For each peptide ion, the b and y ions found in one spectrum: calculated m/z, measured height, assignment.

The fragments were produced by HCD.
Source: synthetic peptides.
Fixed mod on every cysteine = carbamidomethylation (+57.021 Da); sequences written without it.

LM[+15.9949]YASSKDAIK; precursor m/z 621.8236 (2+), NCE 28
982.520	100 [y9]
261.127	38 [b2]
819.457	34 [y8]
748.420	33 [y7]
147.113	30 [y1]
565.282	23 [y10^2]
661.388	10 [y6]
1096.534	9 [b10]
424.190	8 [b3]
331.234	7 [y3]
260.197	6 [y2]

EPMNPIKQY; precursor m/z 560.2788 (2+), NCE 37
182.081	100 [y1]
438.235	86 [y3]
648.372	72 [y5]
310.140	29 [y2]
324.689	15 [y5^2]
227.103	13 [b2]
551.319	12 [y4]
472.186	9 [b4]
762.414	9 [y6]

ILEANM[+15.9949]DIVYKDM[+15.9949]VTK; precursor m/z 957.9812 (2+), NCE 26
844.897	100 [y14^2]
780.376	76 [y13^2]
900.450	74 [y7]
999.518	59 [y8]
227.175	53 [b2]
901.439	49 [y15^2]
737.386	45 [y6]
248.160	37 [y2]
494.264	36 [y4]
609.291	36 [y5]
916.444	19 [b8]
356.218	17 [b3]
1227.629	16 [y10]
744.857	16 [y12^2]
1015.513	15 [b9]
1421.698	15 [b12]
427.255	13 [b4]
803.360	13 [b7]

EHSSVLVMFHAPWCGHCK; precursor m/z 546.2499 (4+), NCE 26
715.799	100 [y11^2]
765.334	79 [y12^2]
653.325	52 [b6]
540.241	44 [b5]
576.745	38 [y9^2]
650.279	38 [y10^2]
944.387	32 [y7]
501.224	28 [y4]
267.109	28 [b2]
752.394	26 [b7]
821.876	24 [y13^2]
477.535	15 [y11^3]
581.276	14 [y14^3]
510.558	14 [y12^3]
619.803	14 [b11^2]
147.113	14 [y1]
472.697	13 [y7^2]
508.215	13 [y8^2]
661.254	11 [y5]
1015.424	11 [y8]
384.832	11 [y9^3]
307.143	10 [y2]
761.369	9 [b13^2]
871.410	9 [y14^2]
444.202	9 [y3]
441.173	5 [b4]
331.131	4 [y5^2]
376.701	4 [b7^2]
668.329	3 [b12^2]
433.855	3 [y10^3]
354.141	3 [b3]